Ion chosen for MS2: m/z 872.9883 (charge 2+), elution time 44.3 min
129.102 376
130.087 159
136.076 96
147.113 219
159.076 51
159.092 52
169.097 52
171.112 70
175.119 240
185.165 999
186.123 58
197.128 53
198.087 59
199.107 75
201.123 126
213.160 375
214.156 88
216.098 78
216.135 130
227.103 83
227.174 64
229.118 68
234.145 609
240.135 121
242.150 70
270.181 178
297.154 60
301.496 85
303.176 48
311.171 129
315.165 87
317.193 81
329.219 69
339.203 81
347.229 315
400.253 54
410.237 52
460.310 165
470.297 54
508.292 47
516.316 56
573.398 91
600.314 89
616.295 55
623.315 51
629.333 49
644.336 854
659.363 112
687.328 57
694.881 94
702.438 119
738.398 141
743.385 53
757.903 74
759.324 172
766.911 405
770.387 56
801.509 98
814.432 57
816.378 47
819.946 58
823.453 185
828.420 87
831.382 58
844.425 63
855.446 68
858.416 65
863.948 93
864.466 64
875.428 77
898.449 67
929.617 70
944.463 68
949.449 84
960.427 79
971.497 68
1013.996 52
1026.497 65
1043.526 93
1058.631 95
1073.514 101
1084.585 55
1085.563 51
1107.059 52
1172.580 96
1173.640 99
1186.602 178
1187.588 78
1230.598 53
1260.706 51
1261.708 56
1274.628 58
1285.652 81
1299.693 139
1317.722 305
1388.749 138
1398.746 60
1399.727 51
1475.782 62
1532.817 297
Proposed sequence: VIGSAGSDEKVELLLSK
Assignment confidence: 99%
Mods: none
Calculated mass: 1743.9618 Da
Precursor mass error: +0.1 ppm
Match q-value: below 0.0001
Stretches of unproven order: S7-D8
Identified fragments:
185.17 → a(2)+
234.15 → y(2)+
766.91 → y(15)++
129.10 → y(1)-H2O+
213.16 → b(2)+
347.23 → y(3)+
1317.72 → y(12)+
1532.82 → y(15)+
147.11 → y(1)+
823.45 → y(16)++
270.18 → b(3)+
460.31 → y(4)+
130.09 → y(1)-NH3+
738.40 → y(14)++
1388.75 → y(13)+
216.14 → y(2)-H2O+
201.12 → int. LS
702.44 → y(6)+
659.36 → y(12)++
801.51 → y(7)+
1172.58 → b(12)+
1058.63 → y(9)+
694.88 → y(13)++
1043.53 → b(11)+
573.40 → y(5)+
339.20 → b(4)-H2O+
1285.65 → b(13)+
216.10 → int. GSA
757.90 → y(15)-H2O++
171.11 → int. IG
329.22 → y(3)-H2O+
229.12 → int. VE
944.46 → b(10)+
1026.50 → b(11)-NH3+
227.17 → int. LL
864.47 → precursor-NH3++
1475.78 → y(14)+
1398.75 → b(14)+
198.09 → int. GSA-H2O
687.33 → b(8)+
1261.71 → y(11)+ M+1
470.30 → int. KVEL
410.24 → b(5)-H2O+
159.08 → int. SA
1260.71 → y(11)+
816.38 → b(9)+

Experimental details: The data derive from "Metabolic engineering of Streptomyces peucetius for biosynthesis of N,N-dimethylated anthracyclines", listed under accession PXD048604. Organism: Streptomyces peucetius subsp. caesius. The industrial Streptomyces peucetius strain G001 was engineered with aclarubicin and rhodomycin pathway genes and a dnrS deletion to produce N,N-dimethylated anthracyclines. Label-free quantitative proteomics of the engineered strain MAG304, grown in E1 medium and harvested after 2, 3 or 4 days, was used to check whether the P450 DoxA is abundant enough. Digested with trypsin. Run on Q Exactive HF, fragmented with HCD.